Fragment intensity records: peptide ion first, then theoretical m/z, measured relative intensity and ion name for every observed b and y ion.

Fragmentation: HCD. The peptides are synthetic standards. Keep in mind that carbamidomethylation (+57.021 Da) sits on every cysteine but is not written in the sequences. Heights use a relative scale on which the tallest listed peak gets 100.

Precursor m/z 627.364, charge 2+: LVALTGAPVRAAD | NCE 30
mz:857.448 ab:100 (y9), mz:284.197 ab:86 (b3),
mz:756.400 ab:85 (y8), mz:628.341 ab:68 (y6),
mz:213.160 ab:64 (b2), mz:1041.569 ab:51 (y11),
mz:970.532 ab:27 (y10), mz:699.378 ab:17 (y7),
mz:397.281 ab:10 (b4), mz:498.329 ab:7 (b5),
mz:314.674 ab:4 (y6++), mz:429.227 ab:4 (y9++),
mz:626.387 ab:4 (b7), mz:432.220 ab:3 (y4),
mz:555.350 ab:2 (b6), mz:1140.637 ab:2 (y12),
mz:134.045 ab:1 (y1), mz:205.082 ab:1 (y2),
mz:525.327 ab:1 (b11++), mz:531.289 ab:1 (y5)

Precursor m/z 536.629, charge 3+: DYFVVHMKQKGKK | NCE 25
mz:665.395 ab:100 (y11++), mz:591.861 ab:29 (y10++),
mz:542.326 ab:17 (y9++), mz:279.098 ab:16 (b2),
mz:426.166 ab:6 (b3), mz:492.792 ab:6 (y8++),
mz:731.387 ab:4 (b12++), mz:147.113 ab:3 (y1),
mz:424.263 ab:2 (y7++)

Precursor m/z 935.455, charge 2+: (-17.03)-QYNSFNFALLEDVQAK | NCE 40
mz:389.146 ab:100 (b3), mz:476.178 ab:77 (b4),
mz:445.277 ab:58 (y4), mz:346.208 ab:54 (y3),
mz:275.103 ab:49 (b2), mz:218.150 ab:46 (y2),
mz:689.346 ab:42 (y6), mz:884.357 ab:41 (b7),
mz:560.304 ab:40 (y5), mz:802.430 ab:37 (y7),
mz:915.515 ab:26 (y8), mz:147.113 ab:24 (y1),
mz:986.552 ab:20 (y9), mz:623.246 ab:9 (b5),
mz:1133.620 ab:7 (y10), mz:1247.663 ab:6 (y11),
mz:737.289 ab:5 (b6)

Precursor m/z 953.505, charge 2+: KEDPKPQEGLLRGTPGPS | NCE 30
mz:767.423 ab:100 (y15++), mz:373.172 ab:42 (b3),
mz:1308.691 ab:39 (y13), mz:654.849 ab:31 (y13++),
mz:598.320 ab:22 (b5), mz:357.177 ab:21 (y4),
mz:203.103 ab:7 (y2), mz:718.896 ab:7 (y14++),
mz:824.936 ab:6 (y16++), mz:1083.579 ab:5 (y11),
mz:1533.838 ab:5 (y15), mz:775.420 ab:4 (b14++),
mz:852.457 ab:4 (b16++), mz:889.458 ab:4 (y17++),
mz:784.431 ab:3 (y8), mz:260.124 ab:2 (y3),
mz:470.225 ab:2 (b4), mz:671.347 ab:2 (y7),
mz:900.984 ab:2 (b17++), mz:1211.638 ab:2 (y12),
mz:696.386 ab:1 (b12++), mz:823.431 ab:1 (b7),
mz:897.515 ab:1 (y9)

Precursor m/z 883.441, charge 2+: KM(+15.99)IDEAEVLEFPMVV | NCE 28
mz:445.248 ab:100 (y4), mz:1321.634 ab:69 (b11),
mz:1174.566 ab:48 (b10), mz:587.787 ab:39 (b10++),
mz:709.847 ab:35 (b12++), mz:932.439 ab:31 (b8),
mz:592.316 ab:28 (y5), mz:661.321 ab:28 (b11++),
mz:217.155 ab:22 (y2), mz:1045.523 ab:22 (b9),
mz:824.902 ab:17 (b14++), mz:523.265 ab:16 (b9++),
mz:775.367 ab:16 (b13++), mz:833.371 ab:15 (b7),
mz:704.328 ab:8 (b6), mz:466.723 ab:5 (b8++),
mz:504.249 ab:5 (b4), mz:118.086 ab:4 (y1),
mz:389.222 ab:4 (b3), mz:721.359 ab:4 (y6),
mz:834.443 ab:4 (y7)

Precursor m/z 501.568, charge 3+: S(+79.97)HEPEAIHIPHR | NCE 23
mz:409.231 ab:100 (y3), mz:491.195 ab:60 (b8++),
mz:535.299 ab:58 (y9++), mz:547.737 ab:40 (b9++),
mz:330.190 ab:35 (y5++), mz:522.315 ab:32 (y4),
mz:599.820 ab:20 (y10++), mz:659.374 ab:20 (y5),
mz:434.107 ab:19 (b3), mz:305.065 ab:14 (b2),
mz:175.119 ab:13 (y1), mz:731.240 ab:12 (b6),
mz:422.251 ab:10 (y7++)

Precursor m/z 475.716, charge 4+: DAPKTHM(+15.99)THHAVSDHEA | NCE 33
mz:571.930 ab:100 (y15+++), mz:187.071 ab:78 (b2),
mz:433.194 ab:52 (y8++), mz:558.215 ab:44 (y5),
mz:356.156 ab:37 (y3), mz:657.284 ab:37 (y6),
mz:518.237 ab:30 (b9++), mz:728.321 ab:30 (y7),
mz:744.818 ab:22 (y13++), mz:539.579 ab:19 (y14+++),
mz:772.849 ab:15 (b14++), mz:219.098 ab:11 (y2),
mz:391.514 ab:11 (b10+++), mz:552.247 ab:11 (y10++),
mz:694.294 ab:11 (y12++), mz:865.380 ab:11 (y8),
mz:415.193 ab:7 (b11+++), mz:471.183 ab:7 (y4),
mz:477.226 ab:7 (b13+++), mz:496.881 ab:7 (y13+++),
mz:501.723 ab:7 (y9++), mz:515.569 ab:7 (b14+++),
mz:586.767 ab:7 (b10++), mz:622.285 ab:7 (b11++),
mz:625.765 ab:7 (y11++), mz:671.820 ab:7 (b12++),
mz:808.865 ab:7 (y14++), mz:325.666 ab:4 (b6++),
mz:449.708 ab:4 (b8++), mz:561.255 ab:4 (b15+++),
mz:715.336 ab:4 (b13++)

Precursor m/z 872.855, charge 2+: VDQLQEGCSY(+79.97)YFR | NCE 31
mz:1032.365 ab:100 (y7), mz:343.161 ab:80 (b3),
mz:1161.407 ab:50 (y8), mz:1402.550 ab:26 (y10),
mz:815.312 ab:24 (y5), mz:175.119 ab:22 (y1),
mz:456.245 ab:18 (b4), mz:485.251 ab:18 (y3),
mz:215.103 ab:17 (b2), mz:975.343 ab:12 (y6),
mz:1289.466 ab:9 (y9), mz:728.280 ab:5 (y4),
mz:322.187 ab:4 (y2)

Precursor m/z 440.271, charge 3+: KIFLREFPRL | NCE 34
mz:539.314 ab:100 (y8++), mz:595.856 ab:68 (y9++),
mz:465.780 ab:5 (y7++), mz:385.256 ab:4 (y3),
mz:132.102 ab:3 (y1), mz:409.238 ab:3 (y6++),
mz:532.324 ab:3 (y4), mz:661.367 ab:2 (y5)